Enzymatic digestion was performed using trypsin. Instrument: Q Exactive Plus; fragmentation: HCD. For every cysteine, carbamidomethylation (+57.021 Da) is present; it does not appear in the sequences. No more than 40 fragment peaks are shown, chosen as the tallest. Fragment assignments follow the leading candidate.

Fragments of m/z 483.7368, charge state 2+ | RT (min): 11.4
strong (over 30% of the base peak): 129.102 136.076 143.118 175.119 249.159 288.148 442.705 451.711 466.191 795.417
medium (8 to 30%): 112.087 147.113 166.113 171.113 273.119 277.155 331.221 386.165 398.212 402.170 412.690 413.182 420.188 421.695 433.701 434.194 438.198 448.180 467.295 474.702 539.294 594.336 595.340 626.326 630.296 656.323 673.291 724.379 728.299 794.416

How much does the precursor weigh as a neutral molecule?
965.459 Da, i.e. (m/z − 1.00728) × 2.

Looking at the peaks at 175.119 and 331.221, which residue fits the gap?
gap=156.102; residue=arginine (R); residue mass=156.101

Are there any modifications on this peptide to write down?
None to report.

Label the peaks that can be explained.
y1 = 175.119 | y2 = 331.221 | y4^2 = 288.148 | b2 = 277.155 | y5-NH3 = 673.291 | a2 = 249.159 | Imm-R-NH3 = 112.087 | Imm-Y = 136.076

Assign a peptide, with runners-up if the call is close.
YIDEDRR
P(correct): 95%

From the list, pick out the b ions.
b2.

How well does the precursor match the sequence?
Calculation gives m/z 483.7356, hence an error of +2.5 ppm.